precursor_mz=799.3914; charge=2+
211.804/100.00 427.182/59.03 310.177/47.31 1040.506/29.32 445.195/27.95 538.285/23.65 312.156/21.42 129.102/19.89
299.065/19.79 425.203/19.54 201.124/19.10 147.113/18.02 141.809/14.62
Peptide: ESLDIMNGTVIDYK
Assignment confidence: 90%
Mods: none | Formula: C69H112N16O25S | Precursor error: -1.4 ppm | Source protein: Uncharacterized protein SufA (sufA, O32113) | Residues: 70-83 | Taxon: Bacillus subtilis | Precursor neutral mass: 1596.768 Da
Fragment annotation:
mz,ion
129.102,y(1)-18
147.113,y(1)
201.124,internal SL
310.177,y(2)
312.156,b(3)-18
425.203,y(3)
427.182,b(4)-18
445.195,b(4)
538.285,y(4)
1040.506,y(9)

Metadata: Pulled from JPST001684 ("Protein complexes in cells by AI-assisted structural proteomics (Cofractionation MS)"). Species sampled: Bacillus subtilis subsp. subtilis str. 168. Recorded for this sample: strain: 168. Digestion: trypsin. These spectra were measured on Q Exactive.